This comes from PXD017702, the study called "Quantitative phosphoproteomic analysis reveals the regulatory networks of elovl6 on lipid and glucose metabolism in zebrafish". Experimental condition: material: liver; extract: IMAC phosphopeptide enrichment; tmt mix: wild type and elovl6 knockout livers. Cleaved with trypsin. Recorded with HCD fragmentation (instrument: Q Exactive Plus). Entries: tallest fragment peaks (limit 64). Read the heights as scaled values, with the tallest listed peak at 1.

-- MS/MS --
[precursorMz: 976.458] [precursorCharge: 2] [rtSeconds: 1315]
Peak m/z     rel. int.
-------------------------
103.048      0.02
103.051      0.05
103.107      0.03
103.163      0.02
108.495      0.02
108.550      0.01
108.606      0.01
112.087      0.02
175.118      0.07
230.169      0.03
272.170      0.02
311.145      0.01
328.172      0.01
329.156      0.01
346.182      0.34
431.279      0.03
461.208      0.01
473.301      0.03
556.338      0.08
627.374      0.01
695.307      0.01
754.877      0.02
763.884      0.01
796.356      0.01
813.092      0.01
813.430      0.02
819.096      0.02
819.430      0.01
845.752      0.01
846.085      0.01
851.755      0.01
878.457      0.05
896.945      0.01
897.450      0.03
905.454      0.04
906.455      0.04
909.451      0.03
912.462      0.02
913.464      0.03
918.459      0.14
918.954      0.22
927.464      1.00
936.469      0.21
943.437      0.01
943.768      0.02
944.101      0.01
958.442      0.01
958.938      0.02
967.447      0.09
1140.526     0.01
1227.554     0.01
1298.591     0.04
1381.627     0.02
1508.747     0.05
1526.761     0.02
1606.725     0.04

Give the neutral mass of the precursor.
1950.901 Da, calculated as (m/z − 1.00728) × 2.

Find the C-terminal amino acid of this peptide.
Residue: arginine (R).

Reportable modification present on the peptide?
Yes, it bears a TMT 6/10/11-plex tag on the N-terminus and phosphorylation on T3.

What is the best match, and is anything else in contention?
[+229.1629]-SRT[+79.9663]ASGSSITSFDGNR
Assignment confidence: high, 95%
Close rivals: nothing close

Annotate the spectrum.
112.087	immonium R-NH3
175.118	y(1)
230.169	intact tag
328.172	y(3)-H2O
329.156	y(3)-NH3
346.182	y(3)
461.208	y(4)
473.301	b(2)
556.338	b(3)-H3PO4
627.374	b(4)-H3PO4
695.307	y(6)
754.877	b(13)-H3PO4++
796.356	y(7)
927.464	precursor-H3PO4++
967.447	precursor-H2O++
1140.526	y(11)
1227.554	y(12)
1298.591	y(13)
1381.627	y(14)-H3PO4
1508.747	b(13)-H3PO4
1606.725	b(13)

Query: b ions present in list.
b2 and b13.